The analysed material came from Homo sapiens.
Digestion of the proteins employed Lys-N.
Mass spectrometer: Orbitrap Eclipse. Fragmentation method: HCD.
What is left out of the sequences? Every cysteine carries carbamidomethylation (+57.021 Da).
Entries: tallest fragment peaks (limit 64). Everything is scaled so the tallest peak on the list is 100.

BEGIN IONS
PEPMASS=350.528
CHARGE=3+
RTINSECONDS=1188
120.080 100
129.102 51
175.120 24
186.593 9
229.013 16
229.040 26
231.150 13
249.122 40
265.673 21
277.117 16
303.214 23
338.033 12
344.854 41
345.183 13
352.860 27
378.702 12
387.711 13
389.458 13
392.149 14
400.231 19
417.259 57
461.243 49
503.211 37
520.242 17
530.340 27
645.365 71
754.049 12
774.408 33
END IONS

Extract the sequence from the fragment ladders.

Neutral mass 1048.562 Da (precursor m/z 350.528, 3+).

The y-ion series, read from the C-terminus, with a start of 19.018 (water plus a proton):
y1 175.120: +156.102 = R
y2 303.214: +128.094 = K
y3 417.259: +114.045 = N
y4 530.340: +113.081 = L/I
y5 645.365: +115.025 = D
y6 774.408: +129.043 = E
MH+ exceeds the last y ion by 275.16, corresponding to a mass that would fit F + K

Combined: (275.16 Da)EDLNKR. These steps give only the mass of each gap. Each L may be isoleucine.

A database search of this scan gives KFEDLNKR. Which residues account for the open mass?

275.16: KF, 275.163 by calculation
Peptide mass: 1048.567 Da (calculated).

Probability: 99%
Peaks accounted for:
y1 175.120
y2 303.214
y3 417.259
y4 530.340
y4++ 265.673
y5 645.365
y6 774.408
y6++ 387.711
y7++ 461.243
b4 520.242
y3-NH3 400.231
y6-H2O++ 378.702
b4-NH3 503.211
precursor-NH3+++ 344.854
int FE-CO 249.122
int FE 277.117
immonium F 120.080